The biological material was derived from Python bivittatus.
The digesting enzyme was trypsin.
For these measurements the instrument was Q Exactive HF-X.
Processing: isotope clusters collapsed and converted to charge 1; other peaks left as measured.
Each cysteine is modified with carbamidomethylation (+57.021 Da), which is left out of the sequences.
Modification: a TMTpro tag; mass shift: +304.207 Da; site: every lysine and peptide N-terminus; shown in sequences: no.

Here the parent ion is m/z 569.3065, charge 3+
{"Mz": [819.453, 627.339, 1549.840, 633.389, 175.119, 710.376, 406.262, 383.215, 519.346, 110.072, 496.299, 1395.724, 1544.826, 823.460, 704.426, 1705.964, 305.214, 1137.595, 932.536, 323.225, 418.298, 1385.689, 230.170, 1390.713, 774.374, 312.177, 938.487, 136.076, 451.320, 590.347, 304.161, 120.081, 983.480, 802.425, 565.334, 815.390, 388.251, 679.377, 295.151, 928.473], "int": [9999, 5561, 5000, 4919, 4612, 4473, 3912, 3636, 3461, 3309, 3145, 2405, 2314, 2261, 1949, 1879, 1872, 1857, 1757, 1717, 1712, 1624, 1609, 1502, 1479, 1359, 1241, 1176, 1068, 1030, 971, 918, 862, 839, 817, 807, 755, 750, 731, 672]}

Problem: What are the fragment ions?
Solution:
m/z 175.119: y1 +R
m/z 312.177: y2 +H
m/z 383.215: y3 +A
m/z 496.299: y4 +L
m/z 627.339: y5 +M
m/z 774.374: y6 +M(ox)
m/z 406.262: b1 +T
m/z 519.346: b2 +L
m/z 633.389: b3 +N
m/z 704.426: b4 +A
m/z 819.453: b5 +D
m/z 932.536: b6 +L
m/z 295.151: y2-NH3
m/z 710.376: y6-CH4SO
m/z 823.460: y7-CH4SO
m/z 938.487: y8-CH4SO
m/z 802.425: b5-NH3
m/z 110.072: imm(H)
m/z 305.214: whole tag

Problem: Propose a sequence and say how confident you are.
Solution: TLNADLM(ox)MLAHR - confident

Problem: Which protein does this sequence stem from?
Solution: Laminin subunit alpha-2-like (LOC103060428, A0A9F2WHX4), residues 37 to 48.

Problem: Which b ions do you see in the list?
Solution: b1, b2, b3, b4, b5 and b6.

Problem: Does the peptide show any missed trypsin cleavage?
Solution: Missed sites: 0.

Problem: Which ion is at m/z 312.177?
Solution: The signal at m/z 312.177 corresponds to y2, namely the last 2 residues (HR), charge 1+.